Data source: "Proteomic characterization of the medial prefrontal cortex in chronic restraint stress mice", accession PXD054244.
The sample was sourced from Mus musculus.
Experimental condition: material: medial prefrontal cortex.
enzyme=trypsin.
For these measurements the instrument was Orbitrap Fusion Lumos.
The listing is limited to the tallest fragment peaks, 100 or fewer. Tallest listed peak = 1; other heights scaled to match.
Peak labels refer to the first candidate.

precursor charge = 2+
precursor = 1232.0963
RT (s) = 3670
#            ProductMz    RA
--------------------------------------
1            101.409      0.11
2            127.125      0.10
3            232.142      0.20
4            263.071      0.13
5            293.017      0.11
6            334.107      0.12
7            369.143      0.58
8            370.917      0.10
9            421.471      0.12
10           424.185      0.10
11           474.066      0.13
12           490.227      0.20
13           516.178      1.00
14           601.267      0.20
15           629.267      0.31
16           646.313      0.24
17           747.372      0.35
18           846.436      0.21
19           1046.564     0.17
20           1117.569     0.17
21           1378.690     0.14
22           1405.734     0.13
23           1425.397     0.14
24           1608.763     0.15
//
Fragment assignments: 232.142 y2 +GR; 490.227 y4 +EE; 646.313 y6 +GV; 747.372 y7 +T; 846.436 y8 +V; 1046.564 y10 +SI; 1117.569 y11 +A; 1378.690 y13 +NF; 1608.763 y15 +DD; 369.143 b4; 516.178 b5 +M(ox); 629.267 b6 +I; 601.267 a6; 263.071 int. DM(ox); 334.107 int. ADM(ox)
Interpretation: Q(-nh3)AADM(ox)ILLDDNFASIVTGVEEGR
Match probability: 55%